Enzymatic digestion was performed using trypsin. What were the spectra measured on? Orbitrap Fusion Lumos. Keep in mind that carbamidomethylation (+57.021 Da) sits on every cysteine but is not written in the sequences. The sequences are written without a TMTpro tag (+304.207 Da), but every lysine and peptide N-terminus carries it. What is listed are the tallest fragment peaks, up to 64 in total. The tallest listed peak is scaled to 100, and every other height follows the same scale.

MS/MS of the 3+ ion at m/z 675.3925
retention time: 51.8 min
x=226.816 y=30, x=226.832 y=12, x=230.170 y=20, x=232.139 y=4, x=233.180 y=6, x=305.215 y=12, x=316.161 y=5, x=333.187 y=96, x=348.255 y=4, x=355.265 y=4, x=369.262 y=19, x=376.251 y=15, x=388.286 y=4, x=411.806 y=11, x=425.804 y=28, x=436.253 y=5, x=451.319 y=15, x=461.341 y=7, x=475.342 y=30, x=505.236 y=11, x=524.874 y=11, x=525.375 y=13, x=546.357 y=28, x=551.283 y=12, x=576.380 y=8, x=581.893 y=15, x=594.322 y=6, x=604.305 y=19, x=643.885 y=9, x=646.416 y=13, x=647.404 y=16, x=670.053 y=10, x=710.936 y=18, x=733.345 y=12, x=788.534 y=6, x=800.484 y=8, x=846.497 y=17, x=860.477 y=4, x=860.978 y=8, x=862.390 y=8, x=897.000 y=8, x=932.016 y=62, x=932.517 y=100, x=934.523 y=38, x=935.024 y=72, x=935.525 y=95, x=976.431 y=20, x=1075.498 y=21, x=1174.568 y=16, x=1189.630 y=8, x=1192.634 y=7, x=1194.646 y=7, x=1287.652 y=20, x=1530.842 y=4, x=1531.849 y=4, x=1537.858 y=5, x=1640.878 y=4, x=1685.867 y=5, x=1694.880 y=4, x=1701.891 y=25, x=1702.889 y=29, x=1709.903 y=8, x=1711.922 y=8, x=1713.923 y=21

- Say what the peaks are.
  232.139 is y(2) +GR | 333.187 is y(3) +T | 505.236 is y(5) +GD | 604.305 is y(6) +V | 733.345 is y(7) +E | 862.390 is y(8) +E | 976.431 is y(9) +N | 1075.498 is y(10) +V | 1174.568 is y(11) +V | 1287.652 is y(12) +I | 369.262 is b(1)++ +K | 425.804 is b(2)++ +I | 475.342 is b(3)++ +V | 524.874 is b(4)++ +V | 581.893 is b(5)++ +N | 646.416 is b(6)++ +E | 710.936 is b(7)++ +E | 846.497 is b(10)++ +VGD | 316.161 is y(3)-NH3 | 305.215 is cleaved tag | 525.375 is b(4)++ M+1

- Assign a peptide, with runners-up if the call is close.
  KIVVNEEVGDTGR (near certain, 99%)